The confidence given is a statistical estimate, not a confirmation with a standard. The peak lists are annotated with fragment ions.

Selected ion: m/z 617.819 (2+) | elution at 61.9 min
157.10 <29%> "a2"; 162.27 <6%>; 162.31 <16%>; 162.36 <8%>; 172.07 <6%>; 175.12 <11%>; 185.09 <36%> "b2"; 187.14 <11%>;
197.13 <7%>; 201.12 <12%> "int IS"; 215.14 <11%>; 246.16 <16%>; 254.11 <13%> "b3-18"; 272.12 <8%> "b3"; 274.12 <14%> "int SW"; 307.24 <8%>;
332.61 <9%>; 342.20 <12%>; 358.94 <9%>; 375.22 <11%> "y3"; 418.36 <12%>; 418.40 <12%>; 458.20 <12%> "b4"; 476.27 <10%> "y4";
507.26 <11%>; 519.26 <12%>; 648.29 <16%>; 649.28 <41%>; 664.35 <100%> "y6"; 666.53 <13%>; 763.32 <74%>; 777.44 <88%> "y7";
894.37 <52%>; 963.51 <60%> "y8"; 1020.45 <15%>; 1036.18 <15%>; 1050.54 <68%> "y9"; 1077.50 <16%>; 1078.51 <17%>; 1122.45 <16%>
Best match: SPSWISTTVEK
Probability: 99%
Modified residues: none; Formula: C55H87N13O19; Calculated monoisotopic mass: 1233.6241 Da; Intensity explained: 51%; Backbone bonds with an ion: 6 of 10; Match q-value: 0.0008

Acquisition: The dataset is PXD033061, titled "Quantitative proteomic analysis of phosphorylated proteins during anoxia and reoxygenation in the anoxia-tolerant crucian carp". Derived from Carassius carassius. Experimental condition: material: brain; extract: phosphopeptides (TiO2 enrichment). Cleaved with trypsin. These spectra were measured on Q Exactive.